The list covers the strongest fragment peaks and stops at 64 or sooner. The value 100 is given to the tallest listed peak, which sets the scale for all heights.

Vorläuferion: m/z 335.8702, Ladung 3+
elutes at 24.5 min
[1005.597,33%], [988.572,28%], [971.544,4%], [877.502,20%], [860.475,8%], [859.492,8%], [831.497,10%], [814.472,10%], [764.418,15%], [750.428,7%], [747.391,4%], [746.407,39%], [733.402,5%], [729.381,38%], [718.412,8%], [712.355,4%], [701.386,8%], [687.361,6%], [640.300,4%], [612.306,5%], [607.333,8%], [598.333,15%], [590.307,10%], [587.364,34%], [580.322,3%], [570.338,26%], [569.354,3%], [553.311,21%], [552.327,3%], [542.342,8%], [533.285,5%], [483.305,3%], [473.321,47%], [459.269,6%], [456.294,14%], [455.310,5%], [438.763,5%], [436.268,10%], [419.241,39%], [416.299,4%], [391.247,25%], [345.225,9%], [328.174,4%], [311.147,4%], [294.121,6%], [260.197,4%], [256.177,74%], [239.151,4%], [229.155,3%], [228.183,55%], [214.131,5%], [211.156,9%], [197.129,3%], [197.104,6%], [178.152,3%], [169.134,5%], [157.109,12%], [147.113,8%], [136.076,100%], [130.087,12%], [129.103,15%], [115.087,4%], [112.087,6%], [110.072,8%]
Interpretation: RVYNGRLK
P(correct): 99%
Mods: none; Chemical formula: C44H76N16O11; Monoisotopic mass: 1004.5879 Da; Precursor mass error: +0.8 ppm; Explained intensity: 70%; Source protein: Cilia- and flagella-associated protein 298 (CFAP298, P57076); Protein positions: 33-40; Taxon: Homo sapiens; Order not shown by the fragments: R1-V2
Fragment matches:
147.113  y1
260.197  y2
416.299  y3
473.321  y4
587.364  y5
750.428  y6
256.177  b2
419.241  b3
533.285  b4
590.307  b5
746.407  b6
859.492  b7
129.103  y1-H2O
130.087  y1-NH3
455.310  y4-H2O
456.294  y4-NH3
570.338  y5-NH3
733.402  y6-NH3
239.151  b2-NH3
729.381  b6-NH3
228.183  a2
391.247  a3
718.412  a6
831.497  a7
1005.597  p
214.131  internal-GR
328.174  internal-NGR
112.087  immonium R-NH3
136.076  immonium Y

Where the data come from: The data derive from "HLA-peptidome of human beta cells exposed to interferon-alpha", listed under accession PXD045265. Derived from Homo sapiens. The sample: strain: ECN90 beta-cell line; material: pancreatic beta cells; treatment: interferon-alpha; fraction: even HPLC fractions pool. The peptides were measured without protease digestion. MS instrument: Q Exactive HF.